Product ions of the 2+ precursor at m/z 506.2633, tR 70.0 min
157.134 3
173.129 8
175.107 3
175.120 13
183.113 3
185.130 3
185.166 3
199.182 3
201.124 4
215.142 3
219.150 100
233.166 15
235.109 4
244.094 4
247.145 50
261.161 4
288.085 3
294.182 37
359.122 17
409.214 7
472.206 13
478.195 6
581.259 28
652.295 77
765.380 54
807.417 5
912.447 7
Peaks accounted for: 157.134 -> int IA-CO; 185.130 -> int IA; 219.150 -> a(2); 233.166 -> int FI-CO; 244.094 -> int AGD; 247.145 -> b(2); 261.161 -> int FI; 288.085 -> int GDD; 294.182 -> y(2); 359.122 -> int AGDD; 409.214 -> y(3); 581.259 -> y(5); 652.295 -> y(6); 765.380 -> y(7); 912.447 -> y(8)
Putative peptide: VFIAGDDFK
Probability correct: 99%
Mods: none
Elemental formula: C48H70N10O14
Mass error: +4.7 ppm
Matched intensity: 86%
Residues the ladder does not order: G5-D6, F8-K9

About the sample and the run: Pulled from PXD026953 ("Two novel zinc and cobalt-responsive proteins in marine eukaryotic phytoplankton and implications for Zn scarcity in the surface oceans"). Sample conditions: organism: Thalassiosira pseudonana; strain: CCMP1335; material: whole cells; treatment: cobalt added (no zinc); time: log phase; medium: EDTA-buffered trace metal seawater medium. The digest was prepared with trypsin. Instrument: Q Exactive.